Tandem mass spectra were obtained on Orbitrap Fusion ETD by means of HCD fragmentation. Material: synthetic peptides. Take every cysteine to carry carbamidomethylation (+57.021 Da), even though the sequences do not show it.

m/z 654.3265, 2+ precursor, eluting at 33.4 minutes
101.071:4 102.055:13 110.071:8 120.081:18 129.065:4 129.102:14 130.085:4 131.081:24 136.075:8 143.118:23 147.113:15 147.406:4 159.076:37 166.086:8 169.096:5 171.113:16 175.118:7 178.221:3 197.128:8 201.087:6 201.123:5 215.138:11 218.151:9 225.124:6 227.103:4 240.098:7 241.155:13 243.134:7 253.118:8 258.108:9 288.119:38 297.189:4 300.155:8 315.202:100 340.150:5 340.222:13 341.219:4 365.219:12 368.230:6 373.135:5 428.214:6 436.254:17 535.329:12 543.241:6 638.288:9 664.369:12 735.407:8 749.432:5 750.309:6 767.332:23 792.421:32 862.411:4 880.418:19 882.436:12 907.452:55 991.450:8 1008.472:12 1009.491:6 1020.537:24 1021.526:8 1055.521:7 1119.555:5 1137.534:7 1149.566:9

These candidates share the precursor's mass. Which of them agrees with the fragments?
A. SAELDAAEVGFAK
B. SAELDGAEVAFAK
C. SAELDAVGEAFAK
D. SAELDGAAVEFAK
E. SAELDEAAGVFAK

SAELDGAEVAFAK (B).

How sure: 99%
What each peak is:
mz,ion
101.071,internal-GA-CO
102.055,E immonium
120.081,F immonium
129.065,internal-GA
129.102,y1-H2O
130.085,y1-NH3
131.081,a2
143.118,internal-VA-CO
147.113,y1
159.076,b2
171.113,internal-VA
201.087,internal-AE
201.123,y2-NH3
215.138,internal-EL-CO
218.151,y2
225.124,internal-EL-H2O
240.098,internal-GAE-H2O
243.134,internal-EL
258.108,internal-GAE
288.119,b3
300.155,internal-AEV
365.219,y3
373.135,internal-DGAE
436.254,y4
535.329,y5
664.369,y6
735.407,y7
792.421,y8
907.452,y9
1020.537,y10
1021.526,y10 isotope
1149.566,y11